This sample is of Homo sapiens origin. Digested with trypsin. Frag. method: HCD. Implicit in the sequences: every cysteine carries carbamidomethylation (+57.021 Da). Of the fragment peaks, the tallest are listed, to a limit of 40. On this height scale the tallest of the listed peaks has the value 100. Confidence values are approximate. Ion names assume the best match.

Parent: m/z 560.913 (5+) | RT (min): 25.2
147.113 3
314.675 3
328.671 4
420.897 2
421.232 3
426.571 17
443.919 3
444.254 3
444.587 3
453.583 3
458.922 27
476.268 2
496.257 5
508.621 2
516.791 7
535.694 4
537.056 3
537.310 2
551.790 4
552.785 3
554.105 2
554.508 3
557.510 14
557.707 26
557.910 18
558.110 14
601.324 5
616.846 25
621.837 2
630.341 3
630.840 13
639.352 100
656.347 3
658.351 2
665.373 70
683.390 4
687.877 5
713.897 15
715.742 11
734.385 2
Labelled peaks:
639.352  b11²⁺
665.373  y13²⁺
458.922  b12³⁺
557.707  precursor-NH3⁵⁺+i
616.846  y12²⁺
557.910  precursor-NH3⁵⁺+2i
426.571  b11³⁺
713.897  y14²⁺
558.110  precursor-NH3⁵⁺+3i
557.510  precursor-NH3⁵⁺
630.840  b11-NH3²⁺
715.742  y21³⁺
516.791  y10²⁺
687.877  b12²⁺
328.671  b5²⁺
683.390  y20³⁺
551.790  y11-NH3²⁺
444.587  y13³⁺+2i
147.113  y1
444.254  y13³⁺+i
443.919  y13³⁺
630.341  b11-H2O²⁺
508.621  y15³⁺
476.268  y14³⁺
Candidate sequences:
#1 [Acetyl]-KREEAPSLRPAPPPISGGGYRARPAK	very likely, 90%
Modifications: acetylation on the N-terminus | Matched intensity: 89% | Backbone bonds with an ion: 8 of 25 | Source protein: Fibrinogen beta chain (FGB, P02675) | Location: 52-77 | Precursor neutral mass: 2799.529 Da